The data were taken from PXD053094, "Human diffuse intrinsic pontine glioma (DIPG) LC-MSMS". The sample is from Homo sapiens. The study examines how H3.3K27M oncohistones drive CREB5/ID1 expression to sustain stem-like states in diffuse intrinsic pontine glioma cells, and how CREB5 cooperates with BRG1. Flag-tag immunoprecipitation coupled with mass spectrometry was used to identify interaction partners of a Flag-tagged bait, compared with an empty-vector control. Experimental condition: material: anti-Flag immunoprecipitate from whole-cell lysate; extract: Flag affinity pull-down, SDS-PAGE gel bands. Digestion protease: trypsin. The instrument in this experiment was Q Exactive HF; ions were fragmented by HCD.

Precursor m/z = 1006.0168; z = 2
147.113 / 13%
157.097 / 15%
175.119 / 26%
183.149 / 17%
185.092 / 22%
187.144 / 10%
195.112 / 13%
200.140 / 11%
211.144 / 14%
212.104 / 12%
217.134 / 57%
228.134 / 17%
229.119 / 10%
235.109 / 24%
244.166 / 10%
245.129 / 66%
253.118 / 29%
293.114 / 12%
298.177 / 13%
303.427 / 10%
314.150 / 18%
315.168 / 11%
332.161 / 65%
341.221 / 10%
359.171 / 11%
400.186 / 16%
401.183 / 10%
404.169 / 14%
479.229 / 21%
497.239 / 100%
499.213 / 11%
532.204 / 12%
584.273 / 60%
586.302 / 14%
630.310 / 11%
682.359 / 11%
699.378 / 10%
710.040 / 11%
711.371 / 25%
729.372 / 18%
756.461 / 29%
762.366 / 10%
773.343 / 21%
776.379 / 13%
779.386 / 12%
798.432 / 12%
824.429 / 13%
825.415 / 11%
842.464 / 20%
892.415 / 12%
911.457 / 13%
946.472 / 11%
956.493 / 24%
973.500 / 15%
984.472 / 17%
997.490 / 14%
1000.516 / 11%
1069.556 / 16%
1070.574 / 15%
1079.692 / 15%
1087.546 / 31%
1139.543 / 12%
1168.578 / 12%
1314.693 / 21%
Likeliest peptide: VGASEATLLNMLNISPFSF (99%)
Elemental formula: C91H143N21O28S
Theoretical neutral mass: 2010.0132 Da
Share of listed intensity explained: 44%
Order not shown by the fragments: V1-G2, E5-L8, L12-I14, S18-F19
Peak annotations:
497.239: y_4
332.161: int SPF
584.273: y_5
1087.546: b_11
253.118: y_2
711.371: b_8-18
956.493: b_10
235.109: y_2-18
479.229: y_4-18
842.464: b_9
729.372: b_8
314.150: int SPF-18
228.134: b_3
400.186: y_3
157.097: b_2
997.490: precursor-17(2+)
298.177: int ISP
315.168: b_4
200.140: a_3
341.221: int LLN